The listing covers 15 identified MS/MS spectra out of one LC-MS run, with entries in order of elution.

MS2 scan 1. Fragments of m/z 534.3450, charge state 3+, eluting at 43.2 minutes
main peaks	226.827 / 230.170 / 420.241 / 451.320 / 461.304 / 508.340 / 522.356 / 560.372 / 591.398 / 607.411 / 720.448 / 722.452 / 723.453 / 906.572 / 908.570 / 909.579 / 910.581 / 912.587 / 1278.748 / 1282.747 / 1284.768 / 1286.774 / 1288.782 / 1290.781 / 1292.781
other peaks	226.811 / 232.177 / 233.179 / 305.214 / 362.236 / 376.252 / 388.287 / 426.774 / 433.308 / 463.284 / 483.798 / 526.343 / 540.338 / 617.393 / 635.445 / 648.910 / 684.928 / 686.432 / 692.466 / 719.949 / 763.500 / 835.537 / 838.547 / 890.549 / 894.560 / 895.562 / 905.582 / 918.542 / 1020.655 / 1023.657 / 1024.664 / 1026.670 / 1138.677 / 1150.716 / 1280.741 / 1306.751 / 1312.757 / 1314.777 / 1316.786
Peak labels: 451.320 y1 | 522.356 y2 | 635.445 y3 | 692.466 y4 | 591.398 y6^2 | 420.241 b1 | 426.774 b2^2 | 909.579 b3 | 483.798 b4^2 | 540.338 b5^2 | 1150.716 b6 | 433.308 y1-18 | 305.214 intact tag | 910.581 b3 iso1
Best match: (tmtpro)-DK(tmtpro)GGIAK(tmtpro), 0.85
Precursor mass error: +0.1 ppm | Species: Bdellovibrio bacteriovorus | Residues the ladder does not order: none

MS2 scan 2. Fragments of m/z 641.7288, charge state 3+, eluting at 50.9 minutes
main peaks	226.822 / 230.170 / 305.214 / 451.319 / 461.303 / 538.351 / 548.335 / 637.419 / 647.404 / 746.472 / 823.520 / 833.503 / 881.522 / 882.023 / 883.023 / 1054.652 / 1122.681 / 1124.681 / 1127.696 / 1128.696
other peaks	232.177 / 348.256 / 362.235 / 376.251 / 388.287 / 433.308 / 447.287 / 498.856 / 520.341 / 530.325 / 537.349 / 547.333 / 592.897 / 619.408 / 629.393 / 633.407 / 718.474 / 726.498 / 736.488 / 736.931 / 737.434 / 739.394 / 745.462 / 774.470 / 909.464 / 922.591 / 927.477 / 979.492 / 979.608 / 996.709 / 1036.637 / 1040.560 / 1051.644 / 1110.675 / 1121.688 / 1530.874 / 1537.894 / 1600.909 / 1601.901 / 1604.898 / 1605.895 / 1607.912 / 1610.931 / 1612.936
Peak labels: 451.319 y1 | 996.709 y3 | 498.856 y3^2 | 592.897 y5^2 | 774.470 y8^2 | 376.251 b1 | 447.287 b2 | 739.394 b4 | 927.477 b6 | 1040.560 b7 | 736.931 b8^2 | 433.308 y1-18 | 909.464 b6-18 | 348.256 a1 | 305.214 intact tag | 737.434 b8^2 iso1
Best match: (tmtpro)-AAYESTIK(tmtpro)K(tmtpro), 0.90
Precursor mass error: -0.7 ppm | Species: Bdellovibrio bacteriovorus | Residues the ladder does not order: Y3-E4, S5-T6
Further peaks fit a co-eluting peptide: (tmtpro)-GVSVVSK(tmtpro)/2 at m/z 642.41, with 461.303 b2 | 538.351 y2 | 548.335 b3 | 637.419 y3 | 647.404 b4 | 736.488 y4 | 746.472 b5 | 823.520 y5 | 833.503 b6 | 922.591 y6

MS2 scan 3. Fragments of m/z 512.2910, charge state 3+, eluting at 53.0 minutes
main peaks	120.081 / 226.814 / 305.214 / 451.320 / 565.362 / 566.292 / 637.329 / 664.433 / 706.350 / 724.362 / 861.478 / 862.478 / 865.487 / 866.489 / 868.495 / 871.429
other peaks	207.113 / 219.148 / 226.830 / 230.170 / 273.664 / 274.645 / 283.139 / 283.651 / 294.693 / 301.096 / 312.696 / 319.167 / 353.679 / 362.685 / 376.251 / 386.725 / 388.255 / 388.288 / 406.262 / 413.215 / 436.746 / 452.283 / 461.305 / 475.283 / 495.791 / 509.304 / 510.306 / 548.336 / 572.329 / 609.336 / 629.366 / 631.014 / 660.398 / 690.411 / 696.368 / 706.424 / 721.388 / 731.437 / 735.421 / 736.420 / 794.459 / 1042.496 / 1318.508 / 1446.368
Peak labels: 451.320 y1 | 565.362 y2 | 664.433 y3 | 406.262 b1 | 566.292 b2 | 637.329 b3 | 724.362 b4 | 871.429 b5 | 548.336 y2-17 | 706.350 b4-18 | 609.336 a3 | 696.368 a4 | 120.081 imm. F | 305.214 intact tag
Best match: (tmtpro)-TC(cam)ASFVNK(tmtpro), 0.99
Precursor mass error: +2.7 ppm | Species: Bdellovibrio bacteriovorus | Residues the ladder does not order: none

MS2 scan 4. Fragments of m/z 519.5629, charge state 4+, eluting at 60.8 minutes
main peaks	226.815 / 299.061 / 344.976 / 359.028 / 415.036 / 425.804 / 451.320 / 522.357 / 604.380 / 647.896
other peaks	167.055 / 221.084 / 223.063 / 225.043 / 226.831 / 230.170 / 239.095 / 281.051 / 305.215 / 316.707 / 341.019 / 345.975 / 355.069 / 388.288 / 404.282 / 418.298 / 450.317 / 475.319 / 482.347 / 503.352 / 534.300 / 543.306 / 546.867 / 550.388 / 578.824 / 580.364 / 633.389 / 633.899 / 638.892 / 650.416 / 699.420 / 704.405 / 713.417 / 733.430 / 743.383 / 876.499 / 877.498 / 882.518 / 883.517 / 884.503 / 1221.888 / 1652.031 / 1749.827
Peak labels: 451.320 y1 | 522.357 y2 | 650.416 y3 | 418.298 b1 | 425.804 b2^2 | 482.347 b3^2 | 546.867 b4^2 | 604.380 b5^2 | 647.896 b6^2 | 713.417 b7^2 | 633.389 y3-17 | 638.892 b6-18^2 | 704.405 b7-18^2 | 305.215 intact tag
Best match: (tmtpro)-IK(tmtpro)IEDSMQAK(tmtpro), 0.99
Precursor mass error: -2.6 ppm | Species: Bdellovibrio bacteriovorus | Residues the ladder does not order: none

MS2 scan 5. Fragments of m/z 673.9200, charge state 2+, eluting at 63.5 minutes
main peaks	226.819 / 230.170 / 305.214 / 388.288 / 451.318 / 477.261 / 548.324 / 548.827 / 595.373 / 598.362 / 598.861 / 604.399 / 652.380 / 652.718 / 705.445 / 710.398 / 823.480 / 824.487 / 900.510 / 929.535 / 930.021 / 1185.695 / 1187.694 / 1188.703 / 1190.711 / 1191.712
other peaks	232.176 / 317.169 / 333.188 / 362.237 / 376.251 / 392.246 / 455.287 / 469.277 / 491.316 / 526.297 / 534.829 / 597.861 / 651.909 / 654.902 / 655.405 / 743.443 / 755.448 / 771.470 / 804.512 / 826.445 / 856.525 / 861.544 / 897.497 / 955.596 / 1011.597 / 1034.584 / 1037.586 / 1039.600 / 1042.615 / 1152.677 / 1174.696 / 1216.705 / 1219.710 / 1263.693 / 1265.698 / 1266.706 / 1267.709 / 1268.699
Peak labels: 743.443 y7 | 856.525 y8 | 955.596 y9 | 392.246 b1 | 491.316 b2 | 604.399 b3 | 705.445 b4 | 804.512 b5 | 861.544 b6 | 469.277 y4-17 | 526.297 y5-17 | 305.214 intact tag
Best match: (tmtpro)-SVITVGPTLR, 0.90
Precursor mass error: +0.0 ppm | Species: Bdellovibrio bacteriovorus | Residues the ladder does not order: P7-R10

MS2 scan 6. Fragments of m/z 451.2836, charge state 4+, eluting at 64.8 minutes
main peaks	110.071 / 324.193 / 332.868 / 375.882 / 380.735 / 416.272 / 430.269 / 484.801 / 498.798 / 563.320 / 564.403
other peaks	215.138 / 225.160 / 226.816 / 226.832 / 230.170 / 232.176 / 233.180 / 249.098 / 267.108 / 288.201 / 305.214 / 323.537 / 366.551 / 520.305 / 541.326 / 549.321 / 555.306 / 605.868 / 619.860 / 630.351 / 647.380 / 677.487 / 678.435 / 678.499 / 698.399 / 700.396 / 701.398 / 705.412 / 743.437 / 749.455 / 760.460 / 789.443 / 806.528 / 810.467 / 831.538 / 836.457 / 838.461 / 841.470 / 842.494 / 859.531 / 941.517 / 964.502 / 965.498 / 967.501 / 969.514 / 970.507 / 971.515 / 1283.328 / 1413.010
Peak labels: 564.403 y2 | 677.487 y3 | 806.528 y4 | 647.380 b3 | 324.193 b3^2 | 760.460 b4 | 380.735 b4^2 | 859.531 b5 | 430.269 b5^2 | 498.798 b6^2 | 332.868 b6^3 | 563.320 b7^2 | 375.882 b7^3 | 619.860 b8^2 | 630.351 b3-17 | 743.437 b4-17 | 831.538 a5 | 249.098 internal HE-18 | 267.108 internal HE | 110.071 imm. H | 305.214 intact tag
Best match: (tmtpro)-RADLVHEILK(tmtpro), 0.99
Precursor mass error: -1.0 ppm | Species: Bdellovibrio bacteriovorus | Residues the ladder does not order: R1-D3, L9-K10

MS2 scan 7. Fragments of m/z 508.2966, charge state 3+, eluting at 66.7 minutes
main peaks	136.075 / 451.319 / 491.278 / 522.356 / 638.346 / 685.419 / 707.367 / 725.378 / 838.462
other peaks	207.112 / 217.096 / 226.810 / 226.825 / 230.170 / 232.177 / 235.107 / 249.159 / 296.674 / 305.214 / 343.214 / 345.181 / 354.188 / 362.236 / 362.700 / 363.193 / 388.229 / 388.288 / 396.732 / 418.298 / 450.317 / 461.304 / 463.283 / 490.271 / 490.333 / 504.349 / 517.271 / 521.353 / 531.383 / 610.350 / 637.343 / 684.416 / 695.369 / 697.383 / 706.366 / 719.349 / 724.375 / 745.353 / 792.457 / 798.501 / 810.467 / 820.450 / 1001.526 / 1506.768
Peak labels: 451.319 y1 | 522.356 y2 | 685.419 y3 | 343.214 y3^2 | 798.501 y4 | 362.236 b1 | 491.278 b2 | 638.346 b3 | 725.378 b4 | 838.462 b5 | 1001.526 b6 | 504.349 y2-18 | 707.367 b4-18 | 820.450 b5-18 | 463.283 a2 | 610.350 a3 | 697.383 a4 | 810.467 a5 | 207.112 internal FS-28 | 217.096 internal FS-18 | 235.107 internal FS | 136.075 imm. Y | 305.214 intact tag
Best match: (tmtpro)-GEFSIYAK(tmtpro), 0.99
Precursor mass error: -0.6 ppm | Species: Bdellovibrio bacteriovorus | Residues the ladder does not order: none

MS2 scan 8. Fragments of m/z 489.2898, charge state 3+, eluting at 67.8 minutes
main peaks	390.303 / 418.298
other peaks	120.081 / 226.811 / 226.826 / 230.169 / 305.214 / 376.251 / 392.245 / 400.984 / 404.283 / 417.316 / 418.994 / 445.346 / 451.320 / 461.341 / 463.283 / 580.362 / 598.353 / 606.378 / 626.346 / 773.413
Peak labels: 451.320 y1 | 580.362 y2 | 392.245 b1 | 463.283 b2 | 626.346 b3 | 773.413 b4 | 598.353 a3 | 120.081 imm. F | 305.214 intact tag
Best match: (tmtpro)-SAYFLEK(tmtpro), 0.90
Precursor mass error: +0.1 ppm | Species: Bdellovibrio bacteriovorus | Residues the ladder does not order: none

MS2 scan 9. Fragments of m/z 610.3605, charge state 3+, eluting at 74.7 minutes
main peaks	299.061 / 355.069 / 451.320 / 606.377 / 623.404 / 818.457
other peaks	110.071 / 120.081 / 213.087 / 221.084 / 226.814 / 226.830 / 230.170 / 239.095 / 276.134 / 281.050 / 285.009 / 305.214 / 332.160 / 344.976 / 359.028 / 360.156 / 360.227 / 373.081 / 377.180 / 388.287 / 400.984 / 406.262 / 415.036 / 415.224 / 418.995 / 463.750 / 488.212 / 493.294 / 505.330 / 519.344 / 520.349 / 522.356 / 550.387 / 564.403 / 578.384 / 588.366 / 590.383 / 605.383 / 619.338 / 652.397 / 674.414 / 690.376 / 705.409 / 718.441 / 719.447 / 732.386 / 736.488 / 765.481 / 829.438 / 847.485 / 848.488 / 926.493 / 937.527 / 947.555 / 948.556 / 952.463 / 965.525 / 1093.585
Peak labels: 451.320 y1 | 522.356 y2 | 623.404 y3 | 736.488 y4 | 406.262 b1 | 493.294 b2 | 606.377 b3 | 818.457 b5 | 965.525 b6 | 1093.585 b7 | 505.330 y2-17 | 588.366 b3-18 | 578.384 a3 | 937.527 a6 | 360.156 internal PDF | 488.212 internal PDFQ | 120.081 imm. F | 305.214 intact tag
Best match: (tmtpro)-TSIPDFQITAK(tmtpro), 0.99
Precursor mass error: +0.3 ppm | Species: Bdellovibrio bacteriovorus | Residues the ladder does not order: P4-D5

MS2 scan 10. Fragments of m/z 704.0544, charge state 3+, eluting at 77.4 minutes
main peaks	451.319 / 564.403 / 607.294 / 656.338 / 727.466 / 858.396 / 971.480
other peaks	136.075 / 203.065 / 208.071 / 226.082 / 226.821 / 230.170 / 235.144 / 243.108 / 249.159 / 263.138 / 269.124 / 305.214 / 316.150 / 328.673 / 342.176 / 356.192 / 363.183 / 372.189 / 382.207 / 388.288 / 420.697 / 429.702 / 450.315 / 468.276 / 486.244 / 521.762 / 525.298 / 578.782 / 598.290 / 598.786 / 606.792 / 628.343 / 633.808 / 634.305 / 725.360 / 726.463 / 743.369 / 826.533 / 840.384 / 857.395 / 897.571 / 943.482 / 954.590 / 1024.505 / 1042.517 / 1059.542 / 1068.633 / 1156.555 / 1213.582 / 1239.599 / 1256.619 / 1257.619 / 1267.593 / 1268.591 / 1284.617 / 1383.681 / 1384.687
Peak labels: 451.319 y1 | 564.403 y2 | 727.466 y3 | 826.533 y4 | 897.571 y5 | 954.590 y6 | 1068.633 y7 | 468.276 b1 | 525.298 b2 | 656.338 b3 | 743.369 b4 | 858.396 b5 | 971.480 b6 | 1042.517 b7 | 1156.555 b8 | 1213.582 b9 | 1284.617 b10 | 1383.681 b11 | 725.360 b4-18 | 840.384 b5-18 | 1024.505 b7-18 | 1267.593 b10-17 | 628.343 a3 | 943.482 a6 | 1256.619 a10 | 203.065 internal SD | 235.144 internal VY-28 | 243.108 internal ANG | 263.138 internal VY | 316.150 internal SDL | 342.176 internal NGAV | 356.192 internal LANG | 136.075 imm. Y | 305.214 intact tag | 1257.619 a10 iso1 | 1268.591 b10-17 iso1 | 1384.687 b11 iso1
Best match: (tmtpro)-YGMSDLANGAVYIK(tmtpro), 0.99
Precursor mass error: -0.6 ppm | Species: Bdellovibrio bacteriovorus | Residues the ladder does not order: none

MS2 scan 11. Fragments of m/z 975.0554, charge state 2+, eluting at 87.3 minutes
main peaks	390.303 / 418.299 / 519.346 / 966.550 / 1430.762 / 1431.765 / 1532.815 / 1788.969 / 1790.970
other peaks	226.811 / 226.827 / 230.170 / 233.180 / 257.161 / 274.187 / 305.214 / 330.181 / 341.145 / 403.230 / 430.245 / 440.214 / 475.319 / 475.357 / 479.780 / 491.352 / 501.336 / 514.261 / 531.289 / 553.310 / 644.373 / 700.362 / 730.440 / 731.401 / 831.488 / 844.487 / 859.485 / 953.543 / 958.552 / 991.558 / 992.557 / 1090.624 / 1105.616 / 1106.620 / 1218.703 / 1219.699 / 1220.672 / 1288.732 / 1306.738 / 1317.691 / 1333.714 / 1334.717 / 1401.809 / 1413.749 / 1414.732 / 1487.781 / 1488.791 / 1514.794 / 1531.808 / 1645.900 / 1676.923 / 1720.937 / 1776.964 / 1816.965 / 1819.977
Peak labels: 274.187 y2 | 403.230 y3 | 531.289 y4 | 644.373 y5 | 731.401 y6 | 844.487 y7 | 991.558 y8 | 1090.624 y9 | 1333.714 y11 | 1430.762 y12 | 1531.808 y13 | 418.299 b1 | 519.346 b2 | 730.440 b4 | 859.485 b5 | 958.552 b6 | 1105.616 b7 | 1218.703 b8 | 257.161 y2-17 | 514.261 y4-17 | 1514.794 y13-17 | 501.336 b2-18 | 390.303 a1 | 491.352 a2 | 831.488 a5 | 341.145 internal PNE | 440.214 internal PNEV | 700.362 internal PNEVFL | 305.214 intact tag | 1106.620 b7 iso1 | 1334.717 y11 iso1
Best match: (tmtpro)-LTPNEVFLSIQEVR, 0.99
Precursor mass error: +0.4 ppm | Species: Bdellovibrio bacteriovorus | Residues the ladder does not order: V13-R14

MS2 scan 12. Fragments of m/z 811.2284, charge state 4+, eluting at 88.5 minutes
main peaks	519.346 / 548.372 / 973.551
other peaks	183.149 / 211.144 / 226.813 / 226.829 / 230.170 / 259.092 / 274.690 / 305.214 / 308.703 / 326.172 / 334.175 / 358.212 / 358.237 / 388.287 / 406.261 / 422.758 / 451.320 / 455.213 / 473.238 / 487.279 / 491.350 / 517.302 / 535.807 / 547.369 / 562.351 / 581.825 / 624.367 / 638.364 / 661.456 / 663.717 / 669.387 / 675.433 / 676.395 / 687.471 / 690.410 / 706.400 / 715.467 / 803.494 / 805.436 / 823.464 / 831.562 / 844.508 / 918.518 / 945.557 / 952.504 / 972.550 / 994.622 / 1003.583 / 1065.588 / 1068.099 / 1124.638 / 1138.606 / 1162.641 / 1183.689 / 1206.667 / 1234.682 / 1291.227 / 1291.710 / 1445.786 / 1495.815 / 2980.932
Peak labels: 451.320 y1 | 548.372 y2 | 274.690 y2^2 | 661.456 y3 | 831.562 y5 | 994.622 y6 | 406.261 b1 | 519.346 b2 | 715.467 b4 | 844.508 b5 | 973.551 b6 | 1183.689 b8 | 1445.786 b10 | 1003.583 b12^2 | 1068.099 b13^2 | 1124.638 b14^2 | 1234.682 b16^2 | 1291.227 b17^2 | 491.350 a2 | 687.471 a4 | 945.557 a6 | 183.149 internal LP-28 | 211.144 internal LP | 259.092 internal EE | 326.172 internal PVE | 334.175 internal LYG | 358.212 internal PLF | 455.213 internal PVEE | 473.238 internal PLFD | 562.351 internal K(tmtpro)E | 675.433 internal K(tmtpro)EL | 676.395 internal DQK(tmtpro) | 690.410 internal QK(tmtpro)E | 803.494 internal QK(tmtpro)EL | 805.436 internal DQK(tmtpro)E | 823.464 internal FDQK(tmtpro) | 305.214 intact tag
Best match: (tmtpro)-TLPVEEPLFDQK(tmtpro)ELYGIIPK(tmtpro), 0.99
Precursor mass error: +0.4 ppm | Species: Bdellovibrio bacteriovorus | Residues the ladder does not order: P3-V4, P7-L8, F9-D10, Q11-K12

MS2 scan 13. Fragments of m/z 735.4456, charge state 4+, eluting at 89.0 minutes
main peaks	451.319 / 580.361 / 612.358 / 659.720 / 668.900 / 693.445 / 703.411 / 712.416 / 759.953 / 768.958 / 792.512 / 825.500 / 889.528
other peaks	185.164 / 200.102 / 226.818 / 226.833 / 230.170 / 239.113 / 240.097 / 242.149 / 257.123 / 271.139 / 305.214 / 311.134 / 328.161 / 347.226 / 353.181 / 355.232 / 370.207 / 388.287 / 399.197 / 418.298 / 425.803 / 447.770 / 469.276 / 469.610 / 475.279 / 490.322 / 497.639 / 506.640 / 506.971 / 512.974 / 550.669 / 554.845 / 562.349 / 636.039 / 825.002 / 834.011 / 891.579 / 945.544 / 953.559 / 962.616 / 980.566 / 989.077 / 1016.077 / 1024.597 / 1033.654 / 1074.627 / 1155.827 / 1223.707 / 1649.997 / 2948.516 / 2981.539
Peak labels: 451.319 y1 | 580.361 y2 | 693.445 y3 | 347.226 y3^2 | 792.512 y4 | 891.579 y5 | 962.616 y6 | 1033.654 y7 | 980.566 y15^2 | 418.298 b1 | 425.803 b2^2 | 490.322 b3^2 | 554.845 b4^2 | 1223.707 b5 | 612.358 b5^2 | 668.900 b6^2 | 712.416 b7^2 | 768.958 b8^2 | 1649.997 b9 | 825.500 b9^2 | 889.528 b10^2 | 953.559 b11^2 | 989.077 b12^2 | 1024.597 b13^2 | 562.349 y2-18 | 703.411 b7-18^2 | 759.953 b8-18^2 | 1016.077 b13-17^2 | 200.102 internal QA | 242.149 internal LQ | 257.123 internal QQ | 271.139 internal QAA | 328.161 internal QQA | 355.232 internal LLQ | 370.207 internal LQQ | 399.197 internal QQAA | 305.214 intact tag
Best match: (tmtpro)-IK(tmtpro)EEDLSLLQQAAVVIEK(tmtpro), 0.99
Precursor mass error: -1.3 ppm | Species: Bdellovibrio bacteriovorus | Residues the ladder does not order: none

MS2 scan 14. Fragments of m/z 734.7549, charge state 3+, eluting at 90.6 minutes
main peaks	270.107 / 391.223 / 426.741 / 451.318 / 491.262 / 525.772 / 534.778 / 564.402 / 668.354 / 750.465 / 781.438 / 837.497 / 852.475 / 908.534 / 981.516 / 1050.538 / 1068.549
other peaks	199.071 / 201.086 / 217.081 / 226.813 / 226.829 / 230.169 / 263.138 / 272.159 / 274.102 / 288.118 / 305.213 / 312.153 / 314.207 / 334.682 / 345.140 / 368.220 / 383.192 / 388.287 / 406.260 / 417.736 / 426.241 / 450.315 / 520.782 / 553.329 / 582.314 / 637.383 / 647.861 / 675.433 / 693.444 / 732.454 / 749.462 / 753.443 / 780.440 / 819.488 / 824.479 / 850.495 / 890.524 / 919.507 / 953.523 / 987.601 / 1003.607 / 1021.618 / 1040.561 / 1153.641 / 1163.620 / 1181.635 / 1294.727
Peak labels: 451.318 y1 | 564.402 y2 | 693.444 y3 | 750.465 y4 | 837.497 y5 | 908.534 y6 | 1021.618 y7 | 406.260 b1 | 553.329 b2 | 668.354 b3 | 781.438 b4 | 852.475 b5 | 981.516 b6 | 1068.549 b7 | 1181.635 b8 | 1294.727 b9 | 675.433 y3-18 | 732.454 y4-18 | 819.488 y5-18 | 890.524 y6-18 | 1003.607 y7-18 | 1050.538 b7-18 | 1163.620 b8-18 | 753.443 a4 | 824.479 a5 | 953.523 a6 | 1040.561 a7 | 1153.641 a8 | 199.071 internal ES-18 | 201.086 internal AE | 217.081 internal ES | 270.107 internal AES-18 | 272.159 internal LAS | 274.102 internal SGE | 288.118 internal AES | 314.207 internal SLL | 345.140 internal ASGE | 305.213 intact tag
Best match: (tmtpro)-TFDLAESLLASGELK(tmtpro), 0.99
Precursor mass error: -0.5 ppm | Species: Bdellovibrio bacteriovorus | Residues the ladder does not order: none

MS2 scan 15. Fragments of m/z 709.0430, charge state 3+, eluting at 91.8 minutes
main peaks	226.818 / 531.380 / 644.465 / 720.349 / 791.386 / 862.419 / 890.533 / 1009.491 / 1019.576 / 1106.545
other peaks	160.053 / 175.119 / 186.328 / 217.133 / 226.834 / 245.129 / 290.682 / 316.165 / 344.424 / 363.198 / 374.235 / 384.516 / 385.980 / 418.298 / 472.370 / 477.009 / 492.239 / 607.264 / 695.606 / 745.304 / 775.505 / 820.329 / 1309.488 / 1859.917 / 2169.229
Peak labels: 175.119 y1 | 363.198 y3 | 492.239 y4 | 607.264 y5 | 720.349 y6 | 791.386 y7 | 862.419 y8 | 1009.491 y9 | 1106.545 y10 | 418.298 b1 | 531.380 b2 | 644.465 b3 | 775.505 b4 | 890.533 b5 | 1019.576 b6 | 217.133 internal PF-28 | 245.129 internal PF | 316.165 internal PFA
Best match: (tmtpro)-LLLMDEPFAALDESTR, 0.99
Precursor mass error: -1.2 ppm | Species: Bdellovibrio bacteriovorus | Residues the ladder does not order: S14-T15

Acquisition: The sample was taken from Bdellovibrio bacteriovorus HD100. Conditions of this sample: strain: HD100 and K-12 MG1655; material: cell pellet; genotype: wild type; medium: Ca/HEPES buffer. Protein cleavage by trypsin. Instrument = Orbitrap Fusion Lumos.